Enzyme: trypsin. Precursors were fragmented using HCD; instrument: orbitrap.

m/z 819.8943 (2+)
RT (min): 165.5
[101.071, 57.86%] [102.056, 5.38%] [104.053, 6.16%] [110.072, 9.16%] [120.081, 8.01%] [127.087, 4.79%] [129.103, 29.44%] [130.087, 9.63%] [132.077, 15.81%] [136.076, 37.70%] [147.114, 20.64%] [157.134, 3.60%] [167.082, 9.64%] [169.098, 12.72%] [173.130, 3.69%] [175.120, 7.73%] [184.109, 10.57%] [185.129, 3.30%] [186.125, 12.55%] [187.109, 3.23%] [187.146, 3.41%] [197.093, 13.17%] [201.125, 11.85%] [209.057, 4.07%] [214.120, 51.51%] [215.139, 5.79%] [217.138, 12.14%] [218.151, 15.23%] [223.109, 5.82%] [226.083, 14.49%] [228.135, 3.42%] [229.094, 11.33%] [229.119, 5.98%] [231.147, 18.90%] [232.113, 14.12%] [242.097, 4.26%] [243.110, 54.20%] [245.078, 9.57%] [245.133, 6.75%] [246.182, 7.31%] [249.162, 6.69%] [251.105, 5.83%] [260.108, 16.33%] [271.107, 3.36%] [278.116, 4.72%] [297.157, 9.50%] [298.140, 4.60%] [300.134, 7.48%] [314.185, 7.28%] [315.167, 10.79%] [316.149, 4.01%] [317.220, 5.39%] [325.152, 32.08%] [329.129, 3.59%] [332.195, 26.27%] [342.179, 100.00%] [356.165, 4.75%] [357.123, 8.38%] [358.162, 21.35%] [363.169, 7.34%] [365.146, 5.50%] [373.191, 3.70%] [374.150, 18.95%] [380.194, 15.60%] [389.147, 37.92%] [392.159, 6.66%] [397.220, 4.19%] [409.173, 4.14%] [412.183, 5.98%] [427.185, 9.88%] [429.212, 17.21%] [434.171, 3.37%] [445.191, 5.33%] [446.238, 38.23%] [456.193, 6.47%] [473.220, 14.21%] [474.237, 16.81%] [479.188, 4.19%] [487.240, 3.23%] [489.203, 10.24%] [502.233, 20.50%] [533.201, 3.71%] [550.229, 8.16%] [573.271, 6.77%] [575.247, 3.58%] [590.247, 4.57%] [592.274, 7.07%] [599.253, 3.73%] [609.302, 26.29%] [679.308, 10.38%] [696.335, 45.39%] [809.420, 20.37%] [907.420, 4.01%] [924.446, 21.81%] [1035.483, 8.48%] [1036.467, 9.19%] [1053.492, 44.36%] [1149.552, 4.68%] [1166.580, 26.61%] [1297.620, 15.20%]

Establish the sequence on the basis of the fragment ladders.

Precursor (2+) at m/z 819.8943: neutral mass 1637.774 Da.

y ions in order from the C-terminus, measured from water plus a proton (19.018):
y1 147.114: +128.096 = K
y2 218.151: +71.037 = A
y3 332.195: +114.044 = N
y4 446.238: +114.043 = N
y5 609.302: +163.064 = Y
y6 696.335: +87.033 = S
y7 809.420: +113.085 = L/I
y8 924.446: +115.026 = D
y9 1053.492: +129.046 = E
y10 1166.580: +113.088 = L/I
y11 1297.620: +131.040 = M
Beyond the last y ion, up to the whole peptide (MH+): 341.16 = a gap that this step does not resolve

b ladder, starting at 1.007 for a proton, read from the N-terminus:
b2 214.120: +213.113 = a gap that may be G + R, or N + V (this step gives no order)
b3 342.179: +128.059 = Q
b4 473.220: +131.041 = M

That gives [213.113 Da]QMLEDLSYNNAK; these steps do not settle the rest. L stands for leucine or isoleucine, which have the same mass.

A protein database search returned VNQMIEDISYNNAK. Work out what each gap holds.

VN weighs 213.111, for the gap of 213.113.
Peptide mass: 1637.772 Da (calculated).

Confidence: almost certain, 99%
Annotated peaks:
101.071,immonium Q
102.056,immonium E
104.053,immonium M
129.103,y1-H2O
130.087,y1-NH3
136.076,immonium Y
147.114,y1
186.125,a2
197.093,b2-NH3
201.125,y2-NH3
214.120,b2
217.138,internal MI-CO
218.151,y2
223.109,internal SY-CO
229.094,internal NN
229.119,internal DI
232.113,internal QM-CO
243.110,internal NQ
245.078,internal ED
245.133,internal MI
251.105,internal SY
260.108,internal QM
278.116,internal YN
298.140,internal DIS-H2O
300.134,internal NNA
314.185,a3
315.167,y3-NH3
316.149,internal DIS
325.152,b3-NH3
332.195,y3
342.179,b3
358.162,internal IED
365.146,internal SYN
373.191,internal QMI
374.150,internal NQM
392.159,internal YNN
429.212,y4-NH3
446.238,y4
456.193,b4-NH3
473.220,b4
479.188,internal SYNN
489.203,internal MIED
502.233,internal QMIE
592.274,y5-NH3
609.302,y5
679.308,y6-NH3
696.335,y6
809.420,y7
907.420,y8-NH3
924.446,y8
1035.483,y9-H2O
1036.467,y9-NH3
1053.492,y9
1149.552,y10-NH3
1166.580,y10
1297.620,y11